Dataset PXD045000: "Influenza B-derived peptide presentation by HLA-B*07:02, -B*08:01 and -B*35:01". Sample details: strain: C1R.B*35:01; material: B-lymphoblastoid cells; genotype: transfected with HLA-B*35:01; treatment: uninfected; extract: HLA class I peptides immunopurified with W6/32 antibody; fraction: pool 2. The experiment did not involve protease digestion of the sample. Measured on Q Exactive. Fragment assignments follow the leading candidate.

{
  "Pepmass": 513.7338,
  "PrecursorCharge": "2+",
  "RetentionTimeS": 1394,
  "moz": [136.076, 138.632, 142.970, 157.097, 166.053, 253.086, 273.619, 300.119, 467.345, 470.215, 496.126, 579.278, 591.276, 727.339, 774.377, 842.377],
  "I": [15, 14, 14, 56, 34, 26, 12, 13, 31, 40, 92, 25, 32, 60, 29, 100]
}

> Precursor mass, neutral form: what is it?
In daltons, 1025.453, from (m/z − 1.00728) × 2.

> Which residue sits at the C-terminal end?
M, that is, methionine.

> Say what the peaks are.
- 166.05: y1
- 253.09: y2
- 727.34: y6
- 842.38: y7
- 470.22: y8^2
- 300.12: b3
- 774.38: b7
- 157.10: a2

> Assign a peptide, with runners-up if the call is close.
SPDAKFQSM(ox) [0.99]

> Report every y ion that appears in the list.
y1, y2, y6, y7 and y8.

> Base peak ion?
m/z 842.377 is due to y7, that is, the last 7 residues (DAKFQSM), charge 1+.

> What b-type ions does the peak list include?
b3 and b7.

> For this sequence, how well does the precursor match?
The theoretical m/z is 513.7317, which gives an error of +4.1 ppm.